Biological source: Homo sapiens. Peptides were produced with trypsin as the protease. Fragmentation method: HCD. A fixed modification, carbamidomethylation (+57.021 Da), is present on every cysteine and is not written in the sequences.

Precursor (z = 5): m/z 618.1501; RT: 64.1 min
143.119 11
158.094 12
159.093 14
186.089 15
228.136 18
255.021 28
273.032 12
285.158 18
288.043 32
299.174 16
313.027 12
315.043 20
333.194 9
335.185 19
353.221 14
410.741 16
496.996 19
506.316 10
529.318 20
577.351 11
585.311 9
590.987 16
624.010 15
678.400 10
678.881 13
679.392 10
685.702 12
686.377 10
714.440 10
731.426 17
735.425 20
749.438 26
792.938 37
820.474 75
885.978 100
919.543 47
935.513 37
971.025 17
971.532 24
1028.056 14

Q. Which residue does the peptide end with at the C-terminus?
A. Lysine, symbol K.

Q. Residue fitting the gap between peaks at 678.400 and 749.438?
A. The gap equals 71.038 and corresponds to alanine (A), which has a residue mass of 71.037.

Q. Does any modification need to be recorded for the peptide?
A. Nope.

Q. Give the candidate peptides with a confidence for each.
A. GVVHLATAAVLNAVWDLWAKQEGKPVWK - 99%

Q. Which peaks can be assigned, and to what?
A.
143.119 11 unknown
158.094 12 int. NA-CO
159.093 14 imm(W)
186.089 15 int. NA
228.136 18 int. LN
255.021 28 unknown
273.032 12 unknown
285.158 18 int. NAV
288.043 32 unknown
299.174 16 int. LNA
313.027 12 unknown
315.043 20 unknown
333.194 9 y2
335.185 19 unknown
353.221 14 unknown
410.741 16 b9++
496.996 19 unknown
506.316 10 b5
529.318 20 y4
577.351 11 b6
585.311 9 unknown
590.987 16 y14+++
624.010 15 y15+++
678.400 10 b7
678.881 13 y11++
679.392 10 unknown
685.702 12 y17+++
686.377 10 unknown
714.440 10 y6
731.426 17 b8-H2O
735.425 20 y12++
749.438 26 b8
792.938 37 y13++
820.474 75 b9
885.978 100 y14++
919.543 47 b10
935.513 37 y15++
971.025 17 y16++
971.532 24 y8
1028.056 14 y17++

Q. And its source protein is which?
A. Mitochondrial enolase superfamily member 1 (ENOSF1, Q7L5Y1), residues 109 to 136.

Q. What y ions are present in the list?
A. y2, y4, y6, y8, y11, y12, y13, y14, y15, y16 and y17.

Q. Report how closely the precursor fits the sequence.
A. That is an error of +8.9 ppm, since the calculated m/z is 618.1446.

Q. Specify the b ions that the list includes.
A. b5, b6, b7, b8, b9 and b10.